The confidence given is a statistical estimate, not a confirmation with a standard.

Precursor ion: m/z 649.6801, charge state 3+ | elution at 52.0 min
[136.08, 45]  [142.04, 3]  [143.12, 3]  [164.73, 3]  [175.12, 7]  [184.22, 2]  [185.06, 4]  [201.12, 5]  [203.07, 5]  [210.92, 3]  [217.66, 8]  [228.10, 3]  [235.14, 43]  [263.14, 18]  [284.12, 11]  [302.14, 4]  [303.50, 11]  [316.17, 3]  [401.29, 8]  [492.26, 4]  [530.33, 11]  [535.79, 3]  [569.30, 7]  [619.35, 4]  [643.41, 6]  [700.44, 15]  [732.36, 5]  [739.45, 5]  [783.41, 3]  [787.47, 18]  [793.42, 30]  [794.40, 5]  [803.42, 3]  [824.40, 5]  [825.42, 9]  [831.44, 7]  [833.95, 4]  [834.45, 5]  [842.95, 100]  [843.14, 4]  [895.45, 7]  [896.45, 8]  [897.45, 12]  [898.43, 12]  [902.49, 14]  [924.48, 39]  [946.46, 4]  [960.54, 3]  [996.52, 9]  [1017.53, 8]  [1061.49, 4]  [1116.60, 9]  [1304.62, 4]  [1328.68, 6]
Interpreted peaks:
175.12,y1
401.29,y3
530.33,y4
643.41,y5
700.44,y6
787.47,y7
902.49,y8
1017.53,y9
1116.60,y10
1328.68,y12
793.42,y14++
842.95,y15++
924.48,y16++
263.14,b2
619.35,b5
831.44,b7
1304.62,b12
833.95,y15-H2O++
834.45,y15-NH3++
235.14,a2
185.06,internal DS-H2O
201.12,internal VT
203.07,internal DS
136.08,imm Y
Sequences that fit:
1. VYVTRPDVDDSGLELLR (prob. 99%)
PTMs: none | Monoisotopic mass: 1946.0109 Da | Precursor error: +3.9 ppm | Share of listed intensity explained: 71% | Bonds covered: 13 of 16 | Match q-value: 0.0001 | Residues whose order the peaks leave open: T4-R5, P6-D7

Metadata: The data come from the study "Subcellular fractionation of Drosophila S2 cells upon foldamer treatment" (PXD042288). Taxonomy: Drosophila melanogaster. The study examines how synthetic foldamers that mimic double-stranded DNA affect the chromatin-bound proteome, with a focus on interference with the origin recognition complex. Drosophila cells were grown with 10 µM foldamer or without foldamer for 48 h, then separated into subcellular fractions for proteomic comparison. Sample details: material: cultured cells; medium: Schneider's Drosophila medium; time: 48 h. The sample was digested using trypsin. Spectra were recorded on Q Exactive HF using HCD fragmentation.